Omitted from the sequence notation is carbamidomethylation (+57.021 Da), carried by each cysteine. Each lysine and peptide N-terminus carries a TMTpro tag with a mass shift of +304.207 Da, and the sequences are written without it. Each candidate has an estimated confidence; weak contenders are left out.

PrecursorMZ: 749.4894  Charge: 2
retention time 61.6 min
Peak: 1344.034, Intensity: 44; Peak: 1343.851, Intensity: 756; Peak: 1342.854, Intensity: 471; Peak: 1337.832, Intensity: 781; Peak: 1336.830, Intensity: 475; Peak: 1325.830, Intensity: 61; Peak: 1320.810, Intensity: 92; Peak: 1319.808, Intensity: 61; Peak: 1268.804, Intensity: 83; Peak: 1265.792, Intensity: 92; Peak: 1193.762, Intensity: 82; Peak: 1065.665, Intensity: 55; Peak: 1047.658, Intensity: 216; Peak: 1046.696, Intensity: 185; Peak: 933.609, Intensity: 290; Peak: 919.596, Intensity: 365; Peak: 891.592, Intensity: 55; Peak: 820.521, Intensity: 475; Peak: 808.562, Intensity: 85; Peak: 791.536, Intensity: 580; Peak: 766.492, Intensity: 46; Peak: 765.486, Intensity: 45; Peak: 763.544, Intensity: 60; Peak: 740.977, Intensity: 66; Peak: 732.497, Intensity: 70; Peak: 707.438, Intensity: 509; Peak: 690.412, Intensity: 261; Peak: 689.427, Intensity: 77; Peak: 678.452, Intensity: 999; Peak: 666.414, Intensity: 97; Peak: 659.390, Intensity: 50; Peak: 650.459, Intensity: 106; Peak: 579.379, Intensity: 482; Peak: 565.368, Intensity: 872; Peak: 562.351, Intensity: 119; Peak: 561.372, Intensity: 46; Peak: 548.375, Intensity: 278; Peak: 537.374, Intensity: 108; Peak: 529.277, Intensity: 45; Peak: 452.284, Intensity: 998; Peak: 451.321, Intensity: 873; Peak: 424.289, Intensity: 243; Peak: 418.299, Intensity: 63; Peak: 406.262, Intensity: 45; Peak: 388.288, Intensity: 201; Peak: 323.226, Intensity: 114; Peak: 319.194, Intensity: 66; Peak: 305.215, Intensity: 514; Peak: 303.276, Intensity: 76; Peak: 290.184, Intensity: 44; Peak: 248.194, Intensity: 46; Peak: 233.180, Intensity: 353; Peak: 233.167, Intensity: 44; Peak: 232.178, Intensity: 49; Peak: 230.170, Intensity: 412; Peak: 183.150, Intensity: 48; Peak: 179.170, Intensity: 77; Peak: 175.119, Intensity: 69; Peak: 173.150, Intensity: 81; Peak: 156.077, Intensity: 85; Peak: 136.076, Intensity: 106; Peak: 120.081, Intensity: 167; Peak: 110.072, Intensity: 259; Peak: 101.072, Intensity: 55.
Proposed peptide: FLLLQQK
How sure: very high, 99%
Mods: only the fixed ones; Error: +4.4 ppm; Intensity explained: 59%; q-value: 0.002; Taxon: Homo sapiens; Residues the ladder does not order: none
Fragment assignments: 101.072 -> immonium Q, 120.081 -> immonium F, 305.215 -> whole tag, 424.289 -> a1, 451.321 -> y1, 452.284 -> b1, 537.374 -> a2, 561.372 -> y2-H2O, 562.351 -> y2-NH3, 565.368 -> b2, 579.379 -> y2, 650.459 -> a3, 678.452 -> b3, 689.427 -> y3-H2O, 690.412 -> y3-NH3, 707.438 -> y3, 740.977 -> precursor-NH3++, 763.544 -> a4, 791.536 -> b4, 820.521 -> y4, 919.596 -> b5, 933.609 -> y5, 1046.696 -> y6, 1047.658 -> b6

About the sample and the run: The material is from Homo sapiens. Recorded for this sample: material: cells; health: childhood B cell precursor acute lymphoblastic leukemia; extract: soluble protein after heat treatment; fraction: 55. The peptides come from proteins digested with trypsin. The mass spectrometer used was Q Exactive HF, with HCD as the fragmentation method.